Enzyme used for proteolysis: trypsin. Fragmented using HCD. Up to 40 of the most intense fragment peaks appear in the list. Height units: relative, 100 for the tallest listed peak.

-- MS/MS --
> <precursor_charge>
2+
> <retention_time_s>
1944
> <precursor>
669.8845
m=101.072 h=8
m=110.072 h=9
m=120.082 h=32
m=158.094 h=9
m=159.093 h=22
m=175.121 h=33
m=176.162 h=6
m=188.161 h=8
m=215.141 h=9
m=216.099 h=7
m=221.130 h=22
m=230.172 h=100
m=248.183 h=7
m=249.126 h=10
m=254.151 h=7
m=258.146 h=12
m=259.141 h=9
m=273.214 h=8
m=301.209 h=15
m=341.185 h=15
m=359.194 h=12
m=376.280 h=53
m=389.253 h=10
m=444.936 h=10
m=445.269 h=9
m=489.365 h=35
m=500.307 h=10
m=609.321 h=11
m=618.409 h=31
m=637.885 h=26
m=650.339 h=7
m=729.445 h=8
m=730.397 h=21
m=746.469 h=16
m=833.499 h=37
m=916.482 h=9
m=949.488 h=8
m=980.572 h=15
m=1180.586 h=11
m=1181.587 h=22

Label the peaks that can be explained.
376.280 (y1 +K(+229.16)), 489.365 (y2 +L), 618.409 (y3 +E), 746.469 (y4 +Q), 833.499 (y5 +S), 980.572 (y6 +F), 258.146 (b3 +SGI), 359.194 (b4 +T), 729.445 (y4-NH3), 341.185 (b4-H2O), 101.072 (imm. Q), 120.082 (imm. F), 230.172 (tag ion)

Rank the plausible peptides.
SGITFSQELK(+229.16) (prob. 0.99)

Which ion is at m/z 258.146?
Peak at m/z 258.146, assigned b3: the first 3 residues (SGI), charge 1+.